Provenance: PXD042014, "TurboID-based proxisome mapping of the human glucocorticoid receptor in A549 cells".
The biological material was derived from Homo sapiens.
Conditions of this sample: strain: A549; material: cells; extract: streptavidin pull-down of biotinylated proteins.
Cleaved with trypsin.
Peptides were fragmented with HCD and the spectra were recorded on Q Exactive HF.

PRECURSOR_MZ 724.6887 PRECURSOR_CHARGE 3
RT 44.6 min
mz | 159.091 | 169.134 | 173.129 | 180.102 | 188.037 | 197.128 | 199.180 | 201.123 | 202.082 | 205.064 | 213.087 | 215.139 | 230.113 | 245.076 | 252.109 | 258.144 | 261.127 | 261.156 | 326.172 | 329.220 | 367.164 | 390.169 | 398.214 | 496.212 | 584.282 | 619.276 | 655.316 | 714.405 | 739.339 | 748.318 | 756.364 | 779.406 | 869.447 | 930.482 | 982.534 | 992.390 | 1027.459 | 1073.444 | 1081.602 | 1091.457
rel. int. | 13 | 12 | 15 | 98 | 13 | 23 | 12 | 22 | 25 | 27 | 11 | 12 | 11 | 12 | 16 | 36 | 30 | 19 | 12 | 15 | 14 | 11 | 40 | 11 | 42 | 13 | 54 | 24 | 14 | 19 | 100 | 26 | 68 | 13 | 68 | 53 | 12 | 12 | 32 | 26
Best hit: LM(ox)ETQEEDVVLLTAGEHNK, probability 0.99
Mods: oxidation on M2
Molecular formula: C91H150N24O35S
Intensity explained: 64%
Cleavages seen: 13 of 18
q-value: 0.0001
Fragment matches: y2 = 261.156 | y3 = 398.214 | y5 = 584.282 | y6 = 655.316 | y7 = 756.364 | y8 = 869.447 | y9 = 982.534 | y10 = 1081.602 | b2 = 261.127 | b3 = 390.169 | b5 = 619.276 | b6 = 748.318 | b8 = 992.390 | b9 = 1091.457 | y7-NH3 = 739.339 | b2-CH4SO = 197.128 | b3-CH4SO = 326.172 | b9-CH4SO = 1027.459 | b9-H2O = 1073.444 | int. LT = 215.139 | int. TQ = 230.113 | int. ED = 245.076 | int. HN = 252.109